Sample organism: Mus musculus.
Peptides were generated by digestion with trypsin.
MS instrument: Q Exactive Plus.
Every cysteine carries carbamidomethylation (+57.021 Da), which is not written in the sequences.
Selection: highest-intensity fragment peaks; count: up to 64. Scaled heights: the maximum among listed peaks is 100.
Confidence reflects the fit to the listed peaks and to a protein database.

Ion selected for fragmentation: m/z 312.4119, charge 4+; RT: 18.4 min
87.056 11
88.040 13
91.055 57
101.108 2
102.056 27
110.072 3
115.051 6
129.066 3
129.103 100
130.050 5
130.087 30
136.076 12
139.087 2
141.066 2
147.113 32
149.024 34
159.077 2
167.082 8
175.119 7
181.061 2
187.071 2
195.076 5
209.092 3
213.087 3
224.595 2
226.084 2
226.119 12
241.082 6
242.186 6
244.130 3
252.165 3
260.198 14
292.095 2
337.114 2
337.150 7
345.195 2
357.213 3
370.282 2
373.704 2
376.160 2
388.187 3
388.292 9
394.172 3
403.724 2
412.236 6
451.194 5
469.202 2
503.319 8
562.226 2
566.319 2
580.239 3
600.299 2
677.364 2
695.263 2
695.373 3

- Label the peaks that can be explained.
  87.056 immonium N | 88.040 immonium D | 101.108 immonium K | 102.056 a1 | 129.103 y1-H2O | 130.087 y1-NH3 | 147.113 y1 | 241.082 b2-H2O | 242.186 y2-H2O | 252.165 y4²⁺ | 260.198 y2 | 345.195 y6²⁺ | 357.213 internal DKL | 370.282 y3-H2O | 373.704 y7²⁺ | 388.292 y3 | 503.319 y4

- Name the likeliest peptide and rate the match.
  EENKGGEDKLK
Chance of being right: 99%